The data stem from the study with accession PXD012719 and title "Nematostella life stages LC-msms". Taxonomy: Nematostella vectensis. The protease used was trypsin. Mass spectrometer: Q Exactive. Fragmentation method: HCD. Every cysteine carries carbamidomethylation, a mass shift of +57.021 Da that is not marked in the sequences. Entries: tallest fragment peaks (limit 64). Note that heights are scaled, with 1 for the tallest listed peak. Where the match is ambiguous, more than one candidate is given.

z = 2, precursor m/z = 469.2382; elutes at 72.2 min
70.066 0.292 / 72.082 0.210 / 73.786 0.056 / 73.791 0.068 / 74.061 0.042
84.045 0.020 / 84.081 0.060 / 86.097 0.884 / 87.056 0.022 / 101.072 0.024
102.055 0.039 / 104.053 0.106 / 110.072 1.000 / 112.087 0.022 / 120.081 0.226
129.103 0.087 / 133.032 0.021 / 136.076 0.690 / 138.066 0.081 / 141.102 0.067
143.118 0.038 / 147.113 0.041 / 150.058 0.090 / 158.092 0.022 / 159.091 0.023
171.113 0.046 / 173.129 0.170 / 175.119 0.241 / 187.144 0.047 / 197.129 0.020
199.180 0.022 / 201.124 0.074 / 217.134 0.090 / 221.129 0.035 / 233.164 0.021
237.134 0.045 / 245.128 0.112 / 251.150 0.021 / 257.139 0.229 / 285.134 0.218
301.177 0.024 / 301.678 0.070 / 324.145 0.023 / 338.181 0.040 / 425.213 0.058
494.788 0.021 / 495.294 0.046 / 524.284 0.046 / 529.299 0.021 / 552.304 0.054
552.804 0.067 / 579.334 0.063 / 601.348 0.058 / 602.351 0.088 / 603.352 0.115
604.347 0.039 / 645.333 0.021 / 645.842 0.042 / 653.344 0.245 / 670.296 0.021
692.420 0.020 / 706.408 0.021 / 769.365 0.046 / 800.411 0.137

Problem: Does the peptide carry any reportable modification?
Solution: No reportable modification.

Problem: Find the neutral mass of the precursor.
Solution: 936.462 Da, the result of (m/z minus 1.00728) times 2.

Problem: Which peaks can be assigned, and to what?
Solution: [(175.119, "y1 +R"), (653.344, "y5"), (800.411, "y6 +F"), (285.134, "b2 +HF"), (158.092, "y1-NH3"), (257.139, "a2"), (173.129, "int SL-CO"), (201.124, "int SL"), (86.097, "imm. L/I"), (104.053, "imm. M"), (110.072, "imm. H"), (112.087, "imm. R-NH3"), (120.081, "imm. F")]

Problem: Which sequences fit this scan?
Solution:
- HFSLFMR [90%]

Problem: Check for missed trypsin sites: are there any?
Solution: There are none.